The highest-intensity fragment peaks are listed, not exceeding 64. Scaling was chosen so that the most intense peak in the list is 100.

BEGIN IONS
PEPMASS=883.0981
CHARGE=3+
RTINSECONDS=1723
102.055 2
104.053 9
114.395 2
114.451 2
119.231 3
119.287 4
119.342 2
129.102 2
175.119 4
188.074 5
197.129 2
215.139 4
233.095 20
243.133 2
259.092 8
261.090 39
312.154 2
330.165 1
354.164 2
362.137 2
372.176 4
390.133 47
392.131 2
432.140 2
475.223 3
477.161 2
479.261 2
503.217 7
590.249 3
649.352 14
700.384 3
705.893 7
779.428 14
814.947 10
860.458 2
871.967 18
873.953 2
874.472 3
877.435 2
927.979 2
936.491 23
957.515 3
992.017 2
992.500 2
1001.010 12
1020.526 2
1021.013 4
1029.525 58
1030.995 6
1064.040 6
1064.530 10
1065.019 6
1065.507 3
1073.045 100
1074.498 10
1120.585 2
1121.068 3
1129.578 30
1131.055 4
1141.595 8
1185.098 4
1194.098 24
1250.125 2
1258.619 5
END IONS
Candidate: MEELSGEENAFIRPSPSGGSLGGVAR
P(correct): 0.99
Theoretical neutral mass: 2646.2708 Da
Precursor error: +0.6 ppm
Bond coverage: 16 of 25
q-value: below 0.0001
Species: Akkermansia muciniphila
Precursor neutral mass: 2646.272 Da
Annotation:
102.055,imm E
104.053,imm M
175.119,y1+
215.139,int(EL-CO)
233.095,a2+
243.133,int(EL)
259.092,int(EE)
261.090,b2+
312.154,int(ELS-H2O)
330.165,int(ELS)
354.164,int(EEL-H2O)
362.137,a3+
372.176,int(EEL)
390.133,b3+
475.223,a4+
479.261,y11++
503.217,b4+
590.249,b5+
649.352,y14++
705.893,y15++
779.428,y16++
814.947,y17++
860.458,y10+
871.967,y18++
927.979,y19-NH3++
936.491,y19++
957.515,y11+
992.500,y20-NH3++
1001.010,y20++
1021.013,y21-NH3++
1029.525,y21++
1064.040,y22-H2O++
1064.530,y22-NH3++
1073.045,y22++
1121.068,y23-NH3++
1129.578,y23++
1141.595,y13+
1185.098,y24-H2O++
1194.098,y24++
1258.619,y25++

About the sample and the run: The sample was taken from Akkermansia muciniphila ATCC BAA-835. Experimental condition: strain: MucT (ATCC BAA-835); material: cells; medium: basal medium; treatment: vehicle control; time: 21 h. The proteins underwent trypsin digestion. Fragment spectra were generated by HCD and measured on Orbitrap Exploris 480.